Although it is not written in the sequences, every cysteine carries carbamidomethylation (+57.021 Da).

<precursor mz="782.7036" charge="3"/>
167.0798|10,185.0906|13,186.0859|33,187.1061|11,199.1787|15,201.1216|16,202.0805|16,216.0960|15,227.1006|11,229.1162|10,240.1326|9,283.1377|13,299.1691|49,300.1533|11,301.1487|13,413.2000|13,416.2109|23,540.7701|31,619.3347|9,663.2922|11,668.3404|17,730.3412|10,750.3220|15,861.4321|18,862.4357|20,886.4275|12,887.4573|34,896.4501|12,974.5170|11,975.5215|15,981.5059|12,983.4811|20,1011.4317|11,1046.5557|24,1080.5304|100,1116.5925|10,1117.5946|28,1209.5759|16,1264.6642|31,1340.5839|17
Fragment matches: y5 = 668.3404, y7 +LD = 896.4501, y8 +S = 983.4811, y9 +P = 1080.5304, y9 2+ = 540.7701, y10 +E = 1209.5759, b2 +NS = 202.0805, b3 +V = 301.1487, b3-H2O = 283.1377, internal PSLD = 413.2000
Possible sequences:
1. NSVTNSTTANFEPSLDYCVVK, probability 90%
PTMs: only the fixed ones
Molecular formula: C100H156N26O37S
Precursor mass error: +1.9 ppm
Intensity explained: 33%
Bonds covered: 7 of 20

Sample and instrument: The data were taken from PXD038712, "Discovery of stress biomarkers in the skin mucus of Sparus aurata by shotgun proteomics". Species of origin: Sparus aurata. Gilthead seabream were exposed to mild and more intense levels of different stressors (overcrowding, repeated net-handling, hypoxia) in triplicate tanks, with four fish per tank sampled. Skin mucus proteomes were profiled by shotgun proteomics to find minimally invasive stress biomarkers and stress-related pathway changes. Experimental condition: material: skin mucus; treatment: repeated net-handling. Enzyme used for proteolysis: trypsin. Acquired on Q Exactive.